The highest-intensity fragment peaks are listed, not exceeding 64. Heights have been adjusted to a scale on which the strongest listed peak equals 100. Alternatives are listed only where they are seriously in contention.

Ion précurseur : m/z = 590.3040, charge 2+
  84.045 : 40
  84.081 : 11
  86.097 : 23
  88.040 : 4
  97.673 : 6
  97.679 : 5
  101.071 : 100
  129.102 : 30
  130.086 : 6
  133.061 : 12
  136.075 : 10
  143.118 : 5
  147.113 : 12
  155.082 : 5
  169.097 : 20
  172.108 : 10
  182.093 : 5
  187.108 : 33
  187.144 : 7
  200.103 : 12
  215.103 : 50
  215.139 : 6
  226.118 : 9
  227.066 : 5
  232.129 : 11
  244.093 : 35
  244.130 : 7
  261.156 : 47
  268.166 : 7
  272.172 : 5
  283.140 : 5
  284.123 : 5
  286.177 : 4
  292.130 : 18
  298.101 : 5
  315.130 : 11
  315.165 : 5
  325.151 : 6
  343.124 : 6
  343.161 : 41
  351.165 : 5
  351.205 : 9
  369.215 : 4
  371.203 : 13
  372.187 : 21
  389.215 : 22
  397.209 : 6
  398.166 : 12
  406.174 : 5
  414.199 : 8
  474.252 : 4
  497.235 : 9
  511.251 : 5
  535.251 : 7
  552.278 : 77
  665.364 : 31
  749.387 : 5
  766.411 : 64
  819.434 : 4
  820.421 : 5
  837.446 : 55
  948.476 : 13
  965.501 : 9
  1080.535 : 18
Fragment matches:
- y1 +K, 147.113
- y2 +N, 261.156
- y3 +Q, 389.215
- y4 +Y, 552.278
- y5 +I, 665.364
- y6 +T, 766.411
- y7 +A, 837.446
- y8 +Q, 965.501
- y9 +D, 1080.535
- b2 +VD, 215.103
- b3 +Q, 343.161
- b4 +A, 414.199
- y1-18, 129.102
- y1-17, 130.086
- y2-17, 244.130
- y3-18, 371.203
- y3-17, 372.187
- y4-17, 535.251
- y6-17, 749.387
- y7-18, 819.434
- y7-17, 820.421
- y8-17, 948.476
- y8-18^2, 474.252
- b3-18, 325.151
- b5-18, 497.235
- a2, 187.108
- a3, 315.165
- internal QA-28, 172.108
- internal TI-28, 187.144
- internal QA, 200.103
- internal TI, 215.139
- internal DQ, 244.093
- internal ATI-18, 268.166
- internal ATI, 286.177
- internal YQ, 292.130
- internal DQA, 315.130
- internal YQN, 406.174
- imm(Q-17), 84.045
- imm(K-17), 84.081
- imm(L/I), 86.097
- imm(D), 88.040
- imm(Q), 101.071
- imm(Y), 136.075
Match: VDQATIYQNK - high
Modifications: none
Molecular formula: C51H82N14O18
Bond coverage: 9 of 9
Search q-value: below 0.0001
Protein: DUF4139 domain-containing protein (LtaPh_2922300, A0A640KLL7)
Position in protein: 27-36
Organism: Leishmania tarentolae
Precursor neutral mass: 1178.593 Da

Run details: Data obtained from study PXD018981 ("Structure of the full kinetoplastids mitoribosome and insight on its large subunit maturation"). The study covers Leishmania tarentolae and Trypanosoma cruzi cruzi. Protease for the digest: trypsin. The mass spectrometer used was Q Exactive, with HCD as the fragmentation method.